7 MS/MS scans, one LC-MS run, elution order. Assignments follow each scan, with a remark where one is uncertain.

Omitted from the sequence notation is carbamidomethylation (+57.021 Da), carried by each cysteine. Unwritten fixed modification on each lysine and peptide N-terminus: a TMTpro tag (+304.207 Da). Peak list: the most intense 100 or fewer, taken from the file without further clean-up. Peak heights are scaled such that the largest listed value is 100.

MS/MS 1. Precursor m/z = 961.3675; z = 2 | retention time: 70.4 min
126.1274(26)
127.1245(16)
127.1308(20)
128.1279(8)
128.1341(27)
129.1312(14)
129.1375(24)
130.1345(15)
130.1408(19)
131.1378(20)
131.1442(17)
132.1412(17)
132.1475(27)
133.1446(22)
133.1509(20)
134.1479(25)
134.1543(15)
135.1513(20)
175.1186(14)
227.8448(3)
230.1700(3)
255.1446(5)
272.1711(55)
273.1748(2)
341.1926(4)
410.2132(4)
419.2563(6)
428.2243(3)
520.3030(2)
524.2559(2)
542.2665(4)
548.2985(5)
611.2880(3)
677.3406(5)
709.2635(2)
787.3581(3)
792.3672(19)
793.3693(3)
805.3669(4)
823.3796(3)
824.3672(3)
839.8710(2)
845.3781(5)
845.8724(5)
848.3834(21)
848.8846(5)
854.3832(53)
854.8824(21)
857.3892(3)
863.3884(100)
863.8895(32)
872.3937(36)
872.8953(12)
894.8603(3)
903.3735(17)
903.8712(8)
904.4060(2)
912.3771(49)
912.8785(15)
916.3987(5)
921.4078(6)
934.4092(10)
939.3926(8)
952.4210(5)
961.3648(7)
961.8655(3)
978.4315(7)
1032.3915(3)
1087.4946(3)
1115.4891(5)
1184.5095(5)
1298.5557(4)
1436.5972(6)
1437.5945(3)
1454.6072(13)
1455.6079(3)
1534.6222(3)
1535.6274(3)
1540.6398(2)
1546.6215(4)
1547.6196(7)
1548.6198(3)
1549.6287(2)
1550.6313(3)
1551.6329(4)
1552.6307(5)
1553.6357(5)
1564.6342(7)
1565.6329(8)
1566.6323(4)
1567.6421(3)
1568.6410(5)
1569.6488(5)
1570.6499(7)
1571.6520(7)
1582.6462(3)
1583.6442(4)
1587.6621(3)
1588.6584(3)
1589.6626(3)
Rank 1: NEEDEGHS(ph)NSS(ph)PR
ID confidence: 99%
Elemental formula: C63[13C]7H111N21[15N]2O36P2 | Bond coverage: 9 of 12 | Protein's organism: Homo sapiens
Peak identities: 272.1711 y2, 912.3771 precursor-H3PO4 2+, 128.1341 reporter ion, 132.1475 reporter ion, 126.1274 reporter ion, 134.1479 reporter ion, 129.1375 reporter ion, 133.1446 reporter ion, 127.1308 reporter ion, 135.1513 reporter ion, 131.1378 reporter ion, 133.1509 reporter ion, 792.3672 b4, 130.1408 reporter ion, 132.1412 reporter ion, 131.1442 reporter ion, 127.1245 reporter ion, 912.8785 precursor-H3PO4 2+ isotope, 130.1345 reporter ion, 134.1543 reporter ion, 129.1312 reporter ion, 175.1186 y1, 128.1279 reporter ion, 961.3648 precursor 2+, 978.4315 b6, 921.4078 b5, 419.2563 b1, 255.1446 y2-NH3, 548.2985 b2, 1115.4891 b7, 677.3406 b3, 1184.5095 b8-H3PO4, 1298.5557 b9-H3PO4, 542.2665 y5-H3PO4, 341.1926 y3-H3PO4, 793.3693 b4 isotope, 961.8655 precursor 2+ isotope, 428.2243 y4-H3PO4, 1032.3915 y9-H3PO4, 1087.4946 a7, 520.3030 a2, 709.2635 y6-H3PO4, 273.1748 y2 isotope

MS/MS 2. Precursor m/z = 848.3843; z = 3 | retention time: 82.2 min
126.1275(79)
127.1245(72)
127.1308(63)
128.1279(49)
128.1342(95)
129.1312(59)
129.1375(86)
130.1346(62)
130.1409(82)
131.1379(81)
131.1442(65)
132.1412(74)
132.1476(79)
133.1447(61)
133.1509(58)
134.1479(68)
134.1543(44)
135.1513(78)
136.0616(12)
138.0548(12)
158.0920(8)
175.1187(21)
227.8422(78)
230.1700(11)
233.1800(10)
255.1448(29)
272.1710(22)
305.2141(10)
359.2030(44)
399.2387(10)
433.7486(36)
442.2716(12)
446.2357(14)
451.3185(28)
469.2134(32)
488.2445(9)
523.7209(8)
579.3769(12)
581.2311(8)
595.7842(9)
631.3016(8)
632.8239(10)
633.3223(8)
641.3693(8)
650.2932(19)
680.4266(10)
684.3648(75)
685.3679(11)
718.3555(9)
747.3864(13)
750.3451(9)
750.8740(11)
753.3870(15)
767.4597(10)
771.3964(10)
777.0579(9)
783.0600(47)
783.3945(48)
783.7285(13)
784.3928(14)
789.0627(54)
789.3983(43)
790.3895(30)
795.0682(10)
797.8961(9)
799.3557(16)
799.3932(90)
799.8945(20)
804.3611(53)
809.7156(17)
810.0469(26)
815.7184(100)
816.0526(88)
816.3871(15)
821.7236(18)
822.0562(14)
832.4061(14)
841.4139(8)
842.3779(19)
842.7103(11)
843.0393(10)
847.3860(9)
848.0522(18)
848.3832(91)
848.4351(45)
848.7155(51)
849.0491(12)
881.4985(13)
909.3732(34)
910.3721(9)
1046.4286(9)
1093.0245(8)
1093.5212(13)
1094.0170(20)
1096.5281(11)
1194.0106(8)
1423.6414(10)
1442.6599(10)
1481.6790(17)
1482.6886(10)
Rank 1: HAQRS(ph)PEASQTDS(ph)PVESPR
ID confidence: 90%
Elemental formula: C92[13C]7H162N30[15N]2O42P2 | Bond coverage: 10 of 18 | Protein's organism: Homo sapiens
Peak identities: 815.7184 precursor-H3PO4 3+, 128.1342 reporter ion, 848.3832 precursor 3+, 816.0526 precursor-H3PO4 3+ isotope, 129.1375 reporter ion, 130.1409 reporter ion, 131.1379 reporter ion, 126.1275 reporter ion, 132.1476 reporter ion, 135.1513 reporter ion, 684.3648 y6, 132.1412 reporter ion, 127.1245 reporter ion, 134.1479 reporter ion, 131.1442 reporter ion, 127.1308 reporter ion, 130.1346 reporter ion, 133.1447 reporter ion, 129.1312 reporter ion, 133.1509 reporter ion, 848.7155 precursor 3+ isotope, 128.1279 reporter ion, 359.2030 y3, 134.1543 reporter ion, 433.7486 b5-H3PO4 2+, 255.1448 y2-NH3, 272.1710 y2, 175.1187 y1, 842.3779 precursor-H2O 3+, 1481.6790 y14-H3PO4, 753.3870 y7-H3PO4, 816.3871 precursor-H3PO4 3+ 2nd isotope, 849.0491 precursor 3+ 2nd isotope, 442.2716 b1, 842.7103 precursor-H2O 3+ isotope, 685.3679 y6 isotope, 843.0393 precursor-H2O 3+ 2nd isotope, 305.2141 intact tag, 399.2387 b4 2+, 1482.6886 y14-H3PO4 isotope, 488.2445 y4, 595.7842 b7 2+, 797.8961 b12-H3PO4 2+, 158.0920 y1-NH3, 641.3693 b3, 631.3016 b8 2+

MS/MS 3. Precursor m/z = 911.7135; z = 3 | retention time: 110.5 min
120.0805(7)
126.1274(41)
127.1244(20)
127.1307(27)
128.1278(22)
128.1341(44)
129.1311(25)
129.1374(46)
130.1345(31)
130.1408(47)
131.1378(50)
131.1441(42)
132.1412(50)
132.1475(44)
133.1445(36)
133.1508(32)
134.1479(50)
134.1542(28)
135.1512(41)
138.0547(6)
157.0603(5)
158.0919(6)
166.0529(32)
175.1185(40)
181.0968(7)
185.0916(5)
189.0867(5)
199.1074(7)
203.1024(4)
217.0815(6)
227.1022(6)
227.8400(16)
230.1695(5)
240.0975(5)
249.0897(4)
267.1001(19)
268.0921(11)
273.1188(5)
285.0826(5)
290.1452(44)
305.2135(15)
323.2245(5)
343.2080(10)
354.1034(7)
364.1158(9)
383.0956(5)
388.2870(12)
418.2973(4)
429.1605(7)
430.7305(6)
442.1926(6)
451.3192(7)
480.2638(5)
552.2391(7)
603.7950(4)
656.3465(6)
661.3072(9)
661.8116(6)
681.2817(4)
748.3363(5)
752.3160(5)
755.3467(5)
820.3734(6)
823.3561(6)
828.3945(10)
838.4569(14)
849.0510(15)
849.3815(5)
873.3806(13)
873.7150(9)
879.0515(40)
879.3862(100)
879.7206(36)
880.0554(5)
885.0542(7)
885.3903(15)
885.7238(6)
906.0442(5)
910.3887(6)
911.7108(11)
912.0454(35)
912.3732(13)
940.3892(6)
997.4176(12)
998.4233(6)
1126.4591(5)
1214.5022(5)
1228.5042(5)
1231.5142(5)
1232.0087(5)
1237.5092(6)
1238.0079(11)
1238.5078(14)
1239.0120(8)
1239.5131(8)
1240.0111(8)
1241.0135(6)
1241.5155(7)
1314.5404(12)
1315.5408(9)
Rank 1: SRENS(ph)VCSDTSESSAAEFDDR
ID confidence: 70%
Competing matches: SRENSVCS(ph)DTSESSAAEFDDR [15%]; S(ph)RENSVCSDTSESSAAEFDDR [10%]
Protein's organism: Homo sapiens
Peak identities under the best match: 879.3862 precursor-H3PO4 3+ isotope, 132.1412 reporter ion, 134.1479 reporter ion, 131.1378 reporter ion, 130.1408 reporter ion, 129.1374 reporter ion, 290.1452 y2, 132.1475 reporter ion, 128.1341 reporter ion, 131.1441 reporter ion, 126.1274 reporter ion, 135.1512 reporter ion, 175.1185 y1, 879.0515 precursor-H3PO4 3+, 879.7206 precursor-H3PO4 3+ 2nd isotope, 133.1445 reporter ion, 912.0454 precursor 3+ isotope, 133.1508 reporter ion, 130.1345 reporter ion, 134.1542 reporter ion, 127.1307 reporter ion, 129.1311 reporter ion, 128.1278 reporter ion, 127.1244 reporter ion, 305.2135 intact tag, 912.3732 precursor 3+ 2nd isotope, 997.4176 y9, 1314.5404 y12, 911.7108 precursor 3+, 1315.5408 y12 isotope, 661.3072 b9-H3PO4 2+, 120.0805 imm F, 552.2391 y4, 158.0919 y1-NH3, 661.8116 b9-H3PO4 2+ isotope, 823.3561 y7, 998.4233 y9 isotope, 430.7305 b5-H3PO4 2+, 1126.4591 y10, 880.0554 precursor-H3PO4 3+ 3rd isotope, 752.3160 y6, 480.2638 b6-H3PO4 2+, 755.3467 b11-H3PO4 2+, 273.1188 y2-NH3, 681.2817 y5, 603.7950 b8-H3PO4 2+

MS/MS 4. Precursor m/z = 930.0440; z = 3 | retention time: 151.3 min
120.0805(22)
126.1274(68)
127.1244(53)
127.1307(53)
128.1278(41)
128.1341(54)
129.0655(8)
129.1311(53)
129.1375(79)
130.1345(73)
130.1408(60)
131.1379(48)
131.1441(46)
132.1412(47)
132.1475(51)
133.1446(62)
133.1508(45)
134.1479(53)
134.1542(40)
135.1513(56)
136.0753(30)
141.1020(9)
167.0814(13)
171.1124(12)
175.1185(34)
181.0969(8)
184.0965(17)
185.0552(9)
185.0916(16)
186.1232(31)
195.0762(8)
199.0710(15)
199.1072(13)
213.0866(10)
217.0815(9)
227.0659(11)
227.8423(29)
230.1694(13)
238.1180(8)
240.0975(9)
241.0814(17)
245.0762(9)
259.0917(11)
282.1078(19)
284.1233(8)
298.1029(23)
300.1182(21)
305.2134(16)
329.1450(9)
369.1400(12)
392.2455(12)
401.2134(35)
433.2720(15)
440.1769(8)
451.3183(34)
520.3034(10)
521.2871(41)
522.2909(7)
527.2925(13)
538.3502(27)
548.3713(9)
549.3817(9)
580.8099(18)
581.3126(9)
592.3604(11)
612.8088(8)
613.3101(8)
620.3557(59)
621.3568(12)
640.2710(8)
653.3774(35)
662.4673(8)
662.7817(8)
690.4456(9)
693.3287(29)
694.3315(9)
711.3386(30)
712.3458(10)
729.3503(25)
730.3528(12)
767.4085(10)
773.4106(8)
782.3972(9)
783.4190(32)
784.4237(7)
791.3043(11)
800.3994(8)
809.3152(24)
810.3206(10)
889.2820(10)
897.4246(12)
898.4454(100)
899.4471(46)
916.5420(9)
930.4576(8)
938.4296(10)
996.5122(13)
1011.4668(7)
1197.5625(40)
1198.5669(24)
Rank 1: SEVYDPSDPTGS(ph)DSSAPGSS(ph)PER
ID confidence: 35%
Competing matches: SEVYDPSDPTGS(ph)DS(ph)SAPGSSPER [10%]; SEVYDPSDPT(ph)GSDSSAPGSS(ph)PER [10%]; SEVYDPSDPTGS(ph)DSS(ph)APGSSPER [10%]
Peak identities under the best match: 898.4454 b5, 129.1375 reporter ion, 130.1345 reporter ion, 126.1274 reporter ion, 133.1446 reporter ion, 130.1408 reporter ion, 620.3557 b3, 135.1513 reporter ion, 128.1341 reporter ion, 129.1311 reporter ion, 127.1244 reporter ion, 127.1307 reporter ion, 134.1479 reporter ion, 132.1475 reporter ion, 131.1379 reporter ion, 132.1412 reporter ion, 899.4471 b5 isotope, 131.1441 reporter ion, 133.1508 reporter ion, 128.1278 reporter ion, 521.2871 b2, 1197.5625 b8, 134.1542 reporter ion, 401.2134 y3, 175.1185 y1, 783.4190 b4, 711.3386 y7-H3PO4, 136.0753 imm Y, 809.3152 y7, 1198.5669 b8 isotope, 300.1182 internal DPS, 282.1078 internal DPS-H2O, 305.2134 intact tag, 621.3568 b3 isotope, 392.2455 b1, 592.3604 a3, 791.3043 y7-H2O, 712.3458 y7-H3PO4 isotope, 810.3206 y7 isotope, 522.2909 b2 isotope, 784.4237 b4 isotope

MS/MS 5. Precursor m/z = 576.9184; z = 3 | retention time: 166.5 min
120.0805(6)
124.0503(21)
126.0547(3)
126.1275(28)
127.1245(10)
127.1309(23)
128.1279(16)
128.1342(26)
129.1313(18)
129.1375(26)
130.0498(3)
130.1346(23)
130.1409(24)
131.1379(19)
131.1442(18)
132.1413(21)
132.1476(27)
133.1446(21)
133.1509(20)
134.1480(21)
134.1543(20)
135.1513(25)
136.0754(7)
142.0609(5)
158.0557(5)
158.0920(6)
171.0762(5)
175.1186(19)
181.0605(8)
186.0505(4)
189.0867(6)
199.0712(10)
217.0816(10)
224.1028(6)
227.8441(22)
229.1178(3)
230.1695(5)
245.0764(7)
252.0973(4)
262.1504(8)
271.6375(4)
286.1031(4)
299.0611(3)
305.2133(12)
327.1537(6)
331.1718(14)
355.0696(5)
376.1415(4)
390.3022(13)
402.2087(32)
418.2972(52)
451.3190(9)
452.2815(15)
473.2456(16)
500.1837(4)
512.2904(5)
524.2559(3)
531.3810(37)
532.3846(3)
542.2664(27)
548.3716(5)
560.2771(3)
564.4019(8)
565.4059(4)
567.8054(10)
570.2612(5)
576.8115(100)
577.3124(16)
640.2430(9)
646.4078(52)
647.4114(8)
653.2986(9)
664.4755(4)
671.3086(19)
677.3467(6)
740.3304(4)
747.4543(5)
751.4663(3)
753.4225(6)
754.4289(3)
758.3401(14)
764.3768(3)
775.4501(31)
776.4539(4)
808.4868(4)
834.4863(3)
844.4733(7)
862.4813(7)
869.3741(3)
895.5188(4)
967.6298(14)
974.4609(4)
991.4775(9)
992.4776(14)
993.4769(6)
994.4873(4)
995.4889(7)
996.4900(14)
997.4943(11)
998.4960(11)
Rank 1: LLDESES(ph)AAS(ph)SR
ID confidence: 55%
Competing matches: LLDESES(ph)AASS(ph)R [40%]
Protein's organism: Homo sapiens
Peak identities under the best match: 418.2972 b1, 646.4078 b3, 531.3810 b2, 402.2087 y4-H3PO4, 775.4501 b4, 126.1275 reporter ion, 132.1476 reporter ion, 128.1342 reporter ion, 129.1375 reporter ion, 135.1513 reporter ion, 130.1409 reporter ion, 130.1346 reporter ion, 127.1309 reporter ion, 132.1413 reporter ion, 134.1480 reporter ion, 133.1446 reporter ion, 133.1509 reporter ion, 134.1543 reporter ion, 175.1186 y1, 131.1379 reporter ion, 131.1442 reporter ion, 129.1313 reporter ion, 128.1279 reporter ion, 473.2456 y5-H3PO4, 331.1718 y3-H3PO4, 390.3022 a1, 305.2133 intact tag, 127.1245 reporter ion, 640.2430 y6-H3PO4, 647.4114 b3 isotope, 262.1504 y2, 844.4733 b5-H2O, 862.4813 b5, 158.0920 y1-NH3, 747.4543 a4, 776.4539 b4 isotope, 500.1837 y4, 834.4863 a5, 532.3846 b2 isotope

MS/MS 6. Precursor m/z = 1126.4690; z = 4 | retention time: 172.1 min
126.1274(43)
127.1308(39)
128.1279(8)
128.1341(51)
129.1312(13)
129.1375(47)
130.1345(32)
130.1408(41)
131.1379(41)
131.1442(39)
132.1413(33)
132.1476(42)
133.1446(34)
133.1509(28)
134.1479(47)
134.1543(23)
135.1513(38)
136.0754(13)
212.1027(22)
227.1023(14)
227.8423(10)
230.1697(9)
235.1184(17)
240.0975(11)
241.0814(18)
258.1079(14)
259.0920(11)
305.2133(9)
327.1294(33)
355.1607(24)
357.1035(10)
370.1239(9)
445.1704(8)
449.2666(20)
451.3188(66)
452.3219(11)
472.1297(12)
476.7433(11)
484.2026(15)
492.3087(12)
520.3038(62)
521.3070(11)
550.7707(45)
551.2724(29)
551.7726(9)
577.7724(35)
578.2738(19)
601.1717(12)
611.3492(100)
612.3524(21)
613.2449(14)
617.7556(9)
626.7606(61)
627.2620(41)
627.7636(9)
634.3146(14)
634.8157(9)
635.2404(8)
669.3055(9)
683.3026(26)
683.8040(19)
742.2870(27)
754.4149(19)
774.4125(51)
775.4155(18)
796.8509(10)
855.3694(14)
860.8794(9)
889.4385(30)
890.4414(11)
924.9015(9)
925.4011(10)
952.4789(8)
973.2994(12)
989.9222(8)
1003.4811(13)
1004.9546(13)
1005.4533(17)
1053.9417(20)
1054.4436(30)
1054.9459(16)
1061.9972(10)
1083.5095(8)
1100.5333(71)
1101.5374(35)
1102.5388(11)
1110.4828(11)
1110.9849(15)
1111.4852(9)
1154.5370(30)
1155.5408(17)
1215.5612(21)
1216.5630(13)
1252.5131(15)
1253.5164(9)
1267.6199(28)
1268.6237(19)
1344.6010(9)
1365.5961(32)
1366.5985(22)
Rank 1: GSAPHS(ph)ESDLPEQEEEILGS(ph)DDDEQEDPNDYCK
ID confidence: 98%
Elemental formula: C167[13C]14H276N42[15N]4O81P2S | Bond coverage: 16 of 32 | Protein's organism: Homo sapiens
Peak identities: 611.3492 y2, 1100.5333 y6, 451.3188 y1, 520.3038 b3, 626.7606 b9 2+, 774.4125 y3, 128.1341 reporter ion, 129.1375 reporter ion, 134.1479 reporter ion, 550.7707 y6 2+, 126.1274 reporter ion, 132.1476 reporter ion, 627.2620 b9 2+ isotope, 130.1408 reporter ion, 131.1379 reporter ion, 127.1308 reporter ion, 131.1442 reporter ion, 135.1513 reporter ion, 577.7724 b9-H3PO4 2+, 1101.5374 y6 isotope, 133.1446 reporter ion, 132.1413 reporter ion, 327.1294 internal DPN, 1365.5961 b10, 130.1345 reporter ion, 889.4385 y4, 1154.5370 b9-H3PO4, 1054.4436 b16 2+ isotope, 551.2724 y6 2+ isotope, 1267.6199 b10-H3PO4, 133.1509 reporter ion, 742.2870 internal PEQEEE, 683.3026 b10 2+, 355.1607 internal PEQ, 134.1543 reporter ion, 212.1027 internal PN, 1366.5985 b10 isotope, 1215.5612 y7, 612.3524 y2 isotope, 449.2666 b2, 1053.9417 b16 2+, 683.8040 b10 2+ isotope, 1268.6237 b10-H3PO4 isotope, 754.4149 b5, 578.2738 b9-H3PO4 2+ isotope, 241.0814 internal EE-H2O, 775.4155 y3 isotope, 235.1184 internal PH, 1005.4533 b16-H3PO4 2+ isotope, 1155.5408 b9-H3PO4 isotope, 1054.9459 b16 2+ 2nd isotope, 484.2026 internal PEQE, 1252.5131 b9, 1110.9849 b17 2+ isotope, 634.3146 b10-H3PO4 2+, 227.1023 internal PE, 258.1079 internal EQ, 613.2449 internal PEQEE, 1003.4811 y5, 1004.9546 b16-H3PO4 2+, 136.0754 imm Y, 129.1312 reporter ion, 1216.5630 y7 isotope, 492.3087 a3, 259.0920 internal EE, 476.7433 b7-H3PO4 2+, 890.4414 y4 isotope, 1110.4828 b17 2+, 521.3070 b3 isotope, 240.0975 internal EQ-H2O, 1102.5388 y6 2nd isotope, 452.3219 y1 isotope, 925.4011 b14 2+ isotope, 1111.4852 b17 2+ 2nd isotope, 551.7726 y6 2+ 2nd isotope, 634.8157 b10-H3PO4 2+ isotope, 627.7636 b9 2+ 2nd isotope, 617.7556 b9-H2O 2+, 924.9015 b14 2+, 305.2133 intact tag, 1253.5164 b9 isotope, 1344.6010 y8, 952.4789 b7-H3PO4, 128.1279 reporter ion, 1083.5095 y6-NH3

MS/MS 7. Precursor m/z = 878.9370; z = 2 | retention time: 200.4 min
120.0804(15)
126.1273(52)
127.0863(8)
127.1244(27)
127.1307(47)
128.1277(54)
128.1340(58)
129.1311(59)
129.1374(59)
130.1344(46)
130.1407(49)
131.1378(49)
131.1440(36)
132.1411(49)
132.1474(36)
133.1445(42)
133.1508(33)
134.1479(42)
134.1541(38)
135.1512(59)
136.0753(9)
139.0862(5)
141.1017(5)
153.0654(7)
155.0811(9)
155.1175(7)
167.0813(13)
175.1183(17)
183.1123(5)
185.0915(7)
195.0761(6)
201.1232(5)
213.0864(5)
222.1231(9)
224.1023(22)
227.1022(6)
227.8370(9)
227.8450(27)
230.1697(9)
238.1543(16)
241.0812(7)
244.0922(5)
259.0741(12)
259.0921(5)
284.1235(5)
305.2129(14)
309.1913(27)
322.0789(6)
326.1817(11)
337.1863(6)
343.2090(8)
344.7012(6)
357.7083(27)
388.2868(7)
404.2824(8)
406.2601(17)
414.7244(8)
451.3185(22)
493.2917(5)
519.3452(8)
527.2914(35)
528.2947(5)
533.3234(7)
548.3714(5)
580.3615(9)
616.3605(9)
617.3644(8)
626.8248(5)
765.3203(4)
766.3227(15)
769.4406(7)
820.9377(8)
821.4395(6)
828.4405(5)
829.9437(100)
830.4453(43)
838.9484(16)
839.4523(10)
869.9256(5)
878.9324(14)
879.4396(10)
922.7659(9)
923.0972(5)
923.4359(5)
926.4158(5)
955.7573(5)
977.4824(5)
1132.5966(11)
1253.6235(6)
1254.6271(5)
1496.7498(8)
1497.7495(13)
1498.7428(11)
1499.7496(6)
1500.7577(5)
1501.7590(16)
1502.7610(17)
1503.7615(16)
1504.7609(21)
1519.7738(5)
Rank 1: TLYSFFS(ph)PSPAR
ID confidence: 99%
Elemental formula: C73[13C]7H119N16[15N]2O24P | Bond coverage: 6 of 11 | Protein's organism: Homo sapiens
Peak identities: 829.9437 precursor-H3PO4 2+, 129.1311 reporter ion, 129.1374 reporter ion, 135.1512 reporter ion, 128.1340 reporter ion, 128.1277 reporter ion, 126.1273 reporter ion, 131.1378 reporter ion, 130.1407 reporter ion, 132.1411 reporter ion, 127.1307 reporter ion, 130.1344 reporter ion, 830.4453 precursor-H3PO4 2+ isotope, 134.1479 reporter ion, 133.1445 reporter ion, 134.1541 reporter ion, 132.1474 reporter ion, 131.1440 reporter ion, 527.2914 y5, 133.1508 reporter ion, 127.1244 reporter ion, 175.1183 y1, 406.2601 b1, 120.0804 imm F, 878.9324 precursor 2+, 305.2129 intact tag, 326.1817 y3-NH3, 1132.5966 b7-H3PO4, 879.4396 precursor 2+ isotope, 136.0753 imm Y, 343.2090 y3, 519.3452 b2, 769.4406 b4, 1253.6235 y11-H3PO4, 528.2947 y5 isotope, 977.4824 y9-H3PO4, 1254.6271 y11-H3PO4 isotope, 869.9256 precursor-H2O 2+

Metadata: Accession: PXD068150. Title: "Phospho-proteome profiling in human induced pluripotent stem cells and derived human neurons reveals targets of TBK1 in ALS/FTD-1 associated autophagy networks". The biological source of the sample is Homo sapiens. Sample details: method: TMTpro 18-plex, Orbitrap HCD MS2. Protein digestion was performed with trypsin. Fragmentation method: HCD.